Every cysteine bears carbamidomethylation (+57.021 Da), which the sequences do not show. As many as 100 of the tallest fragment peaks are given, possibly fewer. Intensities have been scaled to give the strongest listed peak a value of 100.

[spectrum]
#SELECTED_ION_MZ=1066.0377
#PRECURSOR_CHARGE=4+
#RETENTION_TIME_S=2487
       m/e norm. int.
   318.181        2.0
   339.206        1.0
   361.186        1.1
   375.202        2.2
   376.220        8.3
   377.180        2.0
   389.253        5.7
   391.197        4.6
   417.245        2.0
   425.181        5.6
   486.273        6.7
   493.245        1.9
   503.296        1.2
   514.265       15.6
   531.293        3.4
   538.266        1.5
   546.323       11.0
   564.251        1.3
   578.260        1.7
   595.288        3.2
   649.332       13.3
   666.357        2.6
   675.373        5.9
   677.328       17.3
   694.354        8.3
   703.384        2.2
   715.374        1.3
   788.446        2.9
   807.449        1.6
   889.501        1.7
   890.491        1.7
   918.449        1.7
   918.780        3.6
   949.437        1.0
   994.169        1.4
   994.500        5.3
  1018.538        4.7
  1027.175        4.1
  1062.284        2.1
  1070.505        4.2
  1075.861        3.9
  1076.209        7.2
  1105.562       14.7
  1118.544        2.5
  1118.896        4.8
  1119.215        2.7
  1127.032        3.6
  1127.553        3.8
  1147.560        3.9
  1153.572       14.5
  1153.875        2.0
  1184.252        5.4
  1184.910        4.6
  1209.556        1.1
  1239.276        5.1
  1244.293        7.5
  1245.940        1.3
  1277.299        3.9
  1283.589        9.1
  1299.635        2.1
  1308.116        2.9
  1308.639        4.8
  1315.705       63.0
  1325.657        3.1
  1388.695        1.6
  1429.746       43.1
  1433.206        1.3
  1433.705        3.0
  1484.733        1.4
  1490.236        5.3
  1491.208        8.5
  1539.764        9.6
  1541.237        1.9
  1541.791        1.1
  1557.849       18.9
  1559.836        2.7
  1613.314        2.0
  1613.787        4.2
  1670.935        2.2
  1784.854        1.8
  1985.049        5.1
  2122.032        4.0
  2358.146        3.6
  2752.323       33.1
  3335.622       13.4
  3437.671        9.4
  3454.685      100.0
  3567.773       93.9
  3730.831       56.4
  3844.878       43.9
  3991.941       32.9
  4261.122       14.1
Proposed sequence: VGIFNYITQFVNIHQEEEDENALKNPLSETLEGLTQK (high, 99%)
PTMs: none; Precursor mass error: -0.2 ppm; Bond coverage: 25 of 36; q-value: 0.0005; Measured neutral mass: 4260.122 Da
Ions assigned:
m/z 318.181: internal-GIF
m/z 361.186: internal-FVN
m/z 375.202: internal-IFN
m/z 376.220: y3
m/z 377.180: internal-TQF
m/z 389.253: a4
m/z 391.197: internal-NYI
m/z 417.245: b4
m/z 425.181: internal-FNY
m/z 503.296: a5
m/z 514.265: b5-NH3
m/z 531.293: b5
m/z 538.266: internal-IFNY
m/z 546.323: y5
m/z 666.357: a6
m/z 675.373: y6
m/z 677.328: b6-NH3
m/z 694.354: b6
m/z 715.374: y13++
m/z 788.446: y7
m/z 807.449: b7
m/z 889.501: y8
m/z 890.491: b8-H2O
m/z 1018.538: y9
m/z 1075.861: y28+++
m/z 1105.562: y10
m/z 1118.544: y29+++
m/z 1239.276: b32+++
m/z 1244.293: y32+++
m/z 1299.635: y23-NH3++
m/z 1308.116: y23++
m/z 1315.705: y12
m/z 1429.746: y13
m/z 1433.206: y25++
m/z 1433.705: y25++ M+1
m/z 1490.236: y26++
m/z 1539.764: y27++
m/z 1557.849: y14
m/z 1613.314: y28++
m/z 1613.787: b28-NH3++
m/z 1670.935: y15
m/z 1784.854: b31-H2O++
m/z 1985.049: y18
m/z 2358.146: y21
m/z 2752.323: y24
m/z 3335.622: y29-H2O
m/z 3437.671: y30-NH3
m/z 3454.685: y30
m/z 3567.773: y31
m/z 3730.831: y32
m/z 3844.878: y33
m/z 3991.941: y34
m/z 4261.122: precursor

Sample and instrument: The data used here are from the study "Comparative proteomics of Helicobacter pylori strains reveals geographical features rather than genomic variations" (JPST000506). Recorded for this sample: organism: Helicobacter pylori. The proteins were cleaved with trypsin.